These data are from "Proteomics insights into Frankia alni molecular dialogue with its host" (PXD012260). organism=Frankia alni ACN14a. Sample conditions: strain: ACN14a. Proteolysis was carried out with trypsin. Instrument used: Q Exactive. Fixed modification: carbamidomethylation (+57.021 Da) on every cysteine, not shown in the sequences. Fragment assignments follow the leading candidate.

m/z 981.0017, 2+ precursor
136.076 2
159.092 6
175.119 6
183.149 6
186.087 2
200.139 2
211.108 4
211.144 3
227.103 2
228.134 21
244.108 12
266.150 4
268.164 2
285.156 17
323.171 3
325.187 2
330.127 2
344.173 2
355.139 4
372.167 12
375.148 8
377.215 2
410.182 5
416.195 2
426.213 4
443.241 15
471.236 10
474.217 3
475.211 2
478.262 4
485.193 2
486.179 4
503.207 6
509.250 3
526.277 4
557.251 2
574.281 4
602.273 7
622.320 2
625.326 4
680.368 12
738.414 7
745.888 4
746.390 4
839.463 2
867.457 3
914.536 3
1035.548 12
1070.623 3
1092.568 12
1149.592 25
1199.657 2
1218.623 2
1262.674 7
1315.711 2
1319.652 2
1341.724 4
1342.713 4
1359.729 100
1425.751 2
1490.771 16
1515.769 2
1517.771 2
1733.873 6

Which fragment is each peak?
immonium W at 159.092; y1 at 175.119; int PL-CO at 183.149; int QG at 186.087; a2 at 200.139; b2-NH3 at 211.108; int PL at 211.144; b2 at 228.134; int GW at 244.108; int PLG at 268.164; b3 at 285.156; int PLGG at 325.187; int QGW at 372.167; int GWM at 375.148; y3 at 377.215; a4 at 443.241; b4 at 471.236; y4 at 478.262; int QGWM at 503.207; a5 at 574.281; b5 at 602.273; y5 at 625.326; y13++ at 680.368; y6 at 738.414; y14++ at 745.888; y14++ iso1 at 746.390; y7 at 867.457; y9 at 1035.548; y10 at 1092.568; y11 at 1149.592; y12 at 1262.674; b13-NH3 at 1319.652; y13-H2O at 1341.724; y13-NH3 at 1342.713; y13 at 1359.729; y14 at 1490.771; y16 at 1733.873

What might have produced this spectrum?
VQGWMPLGGPAELFTTTR
Probability: 99%
Probable co-eluting peptide: LRELINSDFAAGGGNPEEGVAEAIELLR, 3+, precursor 980.84. Ions: y8 at 914.536; y10 at 1070.623; y11 at 1199.657; y13 at 1425.751